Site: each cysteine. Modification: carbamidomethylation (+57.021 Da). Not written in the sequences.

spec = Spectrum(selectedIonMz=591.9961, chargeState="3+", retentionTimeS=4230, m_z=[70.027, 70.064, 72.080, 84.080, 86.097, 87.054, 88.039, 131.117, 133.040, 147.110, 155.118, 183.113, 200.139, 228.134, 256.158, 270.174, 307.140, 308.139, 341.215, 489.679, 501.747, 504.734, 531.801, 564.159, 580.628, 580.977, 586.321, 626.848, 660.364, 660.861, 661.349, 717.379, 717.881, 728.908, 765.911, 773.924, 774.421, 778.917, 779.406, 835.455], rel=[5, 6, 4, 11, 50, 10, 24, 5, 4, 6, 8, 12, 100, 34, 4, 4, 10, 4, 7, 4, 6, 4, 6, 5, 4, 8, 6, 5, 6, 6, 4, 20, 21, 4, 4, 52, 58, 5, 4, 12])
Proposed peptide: NILNGTVFREPILCK
ID confidence: probable, 90%
Next best: nothing close
Calculated monoisotopic mass: 1772.9607 Da | Precursor mass error: +3.2 ppm | Cleavages seen: 6 of 14 | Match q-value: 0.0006 | Residues whose order the peaks leave open: N1-I2, G5-V7, F8-L13
Fragment ions:
imm(P): 70.064
imm(V): 72.080
imm(K-NH3): 84.080
imm(L/I): 86.097
a1: 87.054
y1: 147.110
a2: 200.139
b2: 228.134
y2: 307.140
b3: 341.215
y8^2+: 531.801
prec-NH3^3+: 586.321
y11^2+: 660.364
y11^2+ M+1: 660.861
y12^2+: 717.379
y12^2+ M+1: 717.881
y13^2+: 773.924
y13^2+ M+1: 774.421

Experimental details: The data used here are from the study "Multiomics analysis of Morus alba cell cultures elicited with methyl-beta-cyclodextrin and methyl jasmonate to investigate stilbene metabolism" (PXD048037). The specimen is from Morus alba. Digestion protease: trypsin. Data were collected with CID fragmentation on 6550 iFunnel Q-TOF LC/MS.